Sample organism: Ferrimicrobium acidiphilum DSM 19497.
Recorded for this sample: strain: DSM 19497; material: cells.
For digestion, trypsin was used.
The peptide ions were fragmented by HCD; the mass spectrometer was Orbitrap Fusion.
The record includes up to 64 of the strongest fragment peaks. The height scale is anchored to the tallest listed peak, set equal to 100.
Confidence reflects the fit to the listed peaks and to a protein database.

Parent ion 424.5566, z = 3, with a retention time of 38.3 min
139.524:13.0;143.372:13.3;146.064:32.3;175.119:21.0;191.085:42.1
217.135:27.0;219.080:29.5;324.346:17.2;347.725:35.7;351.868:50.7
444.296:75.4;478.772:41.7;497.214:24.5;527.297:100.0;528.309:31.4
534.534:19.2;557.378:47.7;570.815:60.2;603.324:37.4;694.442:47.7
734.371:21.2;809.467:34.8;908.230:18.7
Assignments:
175.119 → y1
444.296 → y4
557.378 → y5
694.442 → y6
347.725 → y6(2+)
809.467 → y7
478.772 → y8(2+)
527.297 → y9(2+)
351.868 → y9(3+)
570.815 → y10(2+)
219.080 → b2
191.085 → a2
497.214 → internal PFDH
Likeliest peptide: MSPFDHLGLVR (0.99)
Theoretical neutral mass: 1270.6492 Da; Intensity explained: 73%; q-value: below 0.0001; Source protein: Gamma-glutamylputrescine oxidoreductase (puuB2, A0A0D8FXG9); Residues: 410-420; Taxon: Ferrimicrobium acidiphilum; Neutral mass: 1270.648 Da; Order taken from the database: G8-V10